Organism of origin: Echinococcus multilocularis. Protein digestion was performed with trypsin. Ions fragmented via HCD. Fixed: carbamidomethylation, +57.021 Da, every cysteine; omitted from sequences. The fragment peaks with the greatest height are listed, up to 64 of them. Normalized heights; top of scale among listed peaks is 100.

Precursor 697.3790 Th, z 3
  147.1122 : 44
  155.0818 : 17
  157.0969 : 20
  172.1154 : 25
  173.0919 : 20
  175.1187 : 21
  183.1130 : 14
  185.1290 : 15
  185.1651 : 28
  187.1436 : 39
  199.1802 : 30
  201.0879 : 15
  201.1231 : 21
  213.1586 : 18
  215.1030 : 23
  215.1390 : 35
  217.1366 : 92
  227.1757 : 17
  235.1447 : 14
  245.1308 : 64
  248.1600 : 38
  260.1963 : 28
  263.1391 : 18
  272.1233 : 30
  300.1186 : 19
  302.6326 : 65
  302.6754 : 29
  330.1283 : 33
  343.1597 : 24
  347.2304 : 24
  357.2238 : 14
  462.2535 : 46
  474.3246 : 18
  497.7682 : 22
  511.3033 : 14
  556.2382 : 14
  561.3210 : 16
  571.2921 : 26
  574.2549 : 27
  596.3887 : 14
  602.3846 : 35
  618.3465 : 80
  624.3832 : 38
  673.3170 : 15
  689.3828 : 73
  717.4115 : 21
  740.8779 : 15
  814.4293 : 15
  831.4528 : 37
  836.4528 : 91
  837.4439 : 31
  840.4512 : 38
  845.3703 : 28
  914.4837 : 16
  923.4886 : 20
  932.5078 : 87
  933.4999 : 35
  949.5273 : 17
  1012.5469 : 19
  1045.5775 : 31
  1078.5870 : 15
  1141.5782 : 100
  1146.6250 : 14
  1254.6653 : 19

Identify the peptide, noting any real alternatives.
SRLPGISETAEIFAGVDVTK
Probability correct: 0.99

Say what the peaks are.
| m/z | ion |
|---|---|
| 147.1122 | y1 |
| 155.0818 | internal PG |
| 157.0969 | internal GV |
| 173.0919 | internal TA |
| 183.1130 | internal IS-H2O |
| 201.0879 | internal AE |
| 201.1231 | internal IS |
| 215.1030 | internal VD |
| 248.1600 | y2 |
| 272.1233 | internal GVD |
| 343.1597 | internal AGVD |
| 347.2304 | y3 |
| 357.2238 | b3 |
| 462.2535 | y4 |
| 497.7682 | b10-H2O²⁺ |
| 511.3033 | b5 |
| 561.3210 | y5 |
| 571.2921 | b11²⁺ |
| 596.3887 | a6 |
| 618.3465 | y6 |
| 624.3832 | b6 |
| 689.3828 | y7 |
| 836.4528 | y8 |
| 840.4512 | b8 |
| 923.4886 | b9-H2O |
| 932.5078 | y9-NH3 |
| 949.5273 | y9 |
| 1012.5469 | b10 |
| 1078.5870 | y10 |
| 1141.5782 | b11 |
| 1254.6653 | b12 |
Likely interfering peptide: MLVDDVGDVTITNDGATILK, charge 3, m/z 697.36; its peaks: b2 245.1308, y2 260.1963, y4 474.3246, b5 574.2549, y6 602.3846, b6 673.3170, y7 717.4115, y8 831.4528, b8 845.3703